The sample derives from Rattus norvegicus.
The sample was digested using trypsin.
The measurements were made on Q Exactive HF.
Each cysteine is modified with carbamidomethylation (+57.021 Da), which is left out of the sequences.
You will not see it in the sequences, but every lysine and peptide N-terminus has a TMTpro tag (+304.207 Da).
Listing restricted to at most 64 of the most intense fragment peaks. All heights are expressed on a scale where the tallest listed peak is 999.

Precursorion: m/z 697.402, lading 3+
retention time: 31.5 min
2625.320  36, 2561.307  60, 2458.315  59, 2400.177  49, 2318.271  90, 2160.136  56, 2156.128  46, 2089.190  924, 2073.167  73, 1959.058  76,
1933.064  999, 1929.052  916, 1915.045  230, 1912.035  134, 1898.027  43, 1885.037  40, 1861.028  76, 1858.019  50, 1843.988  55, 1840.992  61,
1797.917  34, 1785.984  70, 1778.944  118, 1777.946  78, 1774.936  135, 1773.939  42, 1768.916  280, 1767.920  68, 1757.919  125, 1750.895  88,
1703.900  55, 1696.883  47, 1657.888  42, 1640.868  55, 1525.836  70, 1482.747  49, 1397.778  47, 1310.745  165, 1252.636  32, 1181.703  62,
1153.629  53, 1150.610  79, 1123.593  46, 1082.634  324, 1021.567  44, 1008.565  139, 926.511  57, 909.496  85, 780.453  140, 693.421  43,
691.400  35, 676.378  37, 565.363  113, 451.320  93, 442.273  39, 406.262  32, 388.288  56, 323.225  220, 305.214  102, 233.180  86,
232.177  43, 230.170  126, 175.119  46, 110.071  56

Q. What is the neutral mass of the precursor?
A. Evaluating 3 × (m/z − 1.00728) gives 2089.184 Da.

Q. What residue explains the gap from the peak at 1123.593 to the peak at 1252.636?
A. The observed gap, 129.043, agrees with the residue mass of glutamate (E), 129.043.

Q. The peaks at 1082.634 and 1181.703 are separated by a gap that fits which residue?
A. The gap amounts to 99.069; the matching residue is valine (V) at residue mass 99.068.

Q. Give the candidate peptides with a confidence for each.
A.
  TKEDVESQNK | 0.99

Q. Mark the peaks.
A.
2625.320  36 [unassigned], 2561.307  60 [unassigned], 2458.315  59 [unassigned], 2400.177  49 [unassigned], 2318.271  90 [unassigned], 2160.136  56 [unassigned], 2156.128  46 [unassigned], 2089.190  924 [unassigned], 2073.167  73 [unassigned], 1959.058  76 [unassigned],
1933.064  999 [unassigned], 1929.052  916 [unassigned], 1915.045  230 [unassigned], 1912.035  134 [unassigned], 1898.027  43 [unassigned], 1885.037  40 [unassigned], 1861.028  76 [unassigned], 1858.019  50 [unassigned], 1843.988  55 [unassigned], 1840.992  61 [unassigned],
1797.917  34 [unassigned], 1785.984  70 [unassigned], 1778.944  118 [unassigned], 1777.946  78 [unassigned], 1774.936  135 [unassigned], 1773.939  42 [unassigned], 1768.916  280 [unassigned], 1767.920  68 [unassigned], 1757.919  125 [unassigned], 1750.895  88 [unassigned],
1703.900  55 [unassigned], 1696.883  47 [unassigned], 1657.888  42 [unassigned], 1640.868  55 [unassigned], 1525.836  70 [b8], 1482.747  49 [unassigned], 1397.778  47 [b7], 1310.745  165 [b6], 1252.636  32 [y8], 1181.703  62 [b5],
1153.629  53 [unassigned], 1150.610  79 [unassigned], 1123.593  46 [y7], 1082.634  324 [b4], 1021.567  44 [unassigned], 1008.565  139 [y6], 926.511  57 [unassigned], 909.496  85 [y5], 780.453  140 [y4], 693.421  43 [y3],
691.400  35 [precursor-18(3+)], 676.378  37 [unassigned], 565.363  113 [y2], 451.320  93 [y1], 442.273  39 [unassigned], 406.262  32 [b1], 388.288  56 [unassigned], 323.225  220 [unassigned], 305.214  102 [intact tag], 233.180  86 [unassigned],
232.177  43 [unassigned], 230.170  126 [unassigned], 175.119  46 [unassigned], 110.071  56 [unassigned]

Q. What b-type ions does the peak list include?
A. b1, b4, b5, b6, b7 and b8.

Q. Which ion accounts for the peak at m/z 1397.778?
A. You are looking at b7 at m/z 1397.778, which corresponds to the first 7 residues (TKEDVES), charge 1+.

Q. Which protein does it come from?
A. E3 ubiquitin-protein ligase HERC2 (Herc2, A0A0G2JUC9), residues 3518 to 3527.